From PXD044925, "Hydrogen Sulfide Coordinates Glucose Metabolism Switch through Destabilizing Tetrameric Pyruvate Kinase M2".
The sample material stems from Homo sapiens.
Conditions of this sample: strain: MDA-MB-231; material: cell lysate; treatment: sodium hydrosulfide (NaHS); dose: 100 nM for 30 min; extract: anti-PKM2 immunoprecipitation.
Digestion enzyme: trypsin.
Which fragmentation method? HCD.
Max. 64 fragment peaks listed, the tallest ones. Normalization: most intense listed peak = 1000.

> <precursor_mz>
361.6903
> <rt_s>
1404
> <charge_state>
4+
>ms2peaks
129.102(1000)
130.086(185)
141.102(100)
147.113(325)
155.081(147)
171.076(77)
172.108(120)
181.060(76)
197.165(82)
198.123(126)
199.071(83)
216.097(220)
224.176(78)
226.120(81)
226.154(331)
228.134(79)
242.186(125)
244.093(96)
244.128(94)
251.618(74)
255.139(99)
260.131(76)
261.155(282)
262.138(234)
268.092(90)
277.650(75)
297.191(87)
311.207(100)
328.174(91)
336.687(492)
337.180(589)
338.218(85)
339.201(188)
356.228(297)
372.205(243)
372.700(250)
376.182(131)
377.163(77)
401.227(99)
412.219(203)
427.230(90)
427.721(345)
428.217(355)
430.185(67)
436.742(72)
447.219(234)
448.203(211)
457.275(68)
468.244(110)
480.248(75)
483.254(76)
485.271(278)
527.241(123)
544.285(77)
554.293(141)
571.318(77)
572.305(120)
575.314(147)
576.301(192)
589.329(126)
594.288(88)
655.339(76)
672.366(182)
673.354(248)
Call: KLNESQ[Deamidated]APKADNK
Conf.: moderate, 70%
Runners-up: KLNESQAPKADN[Deamidated]K, very weak, 20%
Same sequence; the site is what is uncertain.
Source protein: Immunoglobulin G-binding protein A (spa, P38507) | Residues: 203-215 | Protein's organism: Staphylococcus aureus | Neutral mass: 1442.732 Da
Explained peaks under the best match:
- 129.102: y1-18
- 336.687: y6^2
- 428.217: y8-17^2
- 427.721: y8-18^2
- 226.154: int PK
- 147.113: y1
- 356.228: b3
- 261.155: y2
- 485.271: b4
- 372.205: y7^2
- 447.219: y4
- 216.097: int NE-28
- 412.219: int PKAD
- 339.201: b3-17
- 130.086: y1-17
- 672.366: y6
- 575.314: y5
- 554.293: b5-18
- 376.182: y3
- 242.186: b2
- 572.305: b5
- 468.244: b4-17
- 244.093: int NE
- 244.128: y2-17
- 328.174: y6-17^2
- 297.191: int APK
- 338.218: b3-18
- 228.134: int LN
- 224.176: b2-18
- 655.339: y6-17
- 277.650: b5-18^2
- 457.275: a4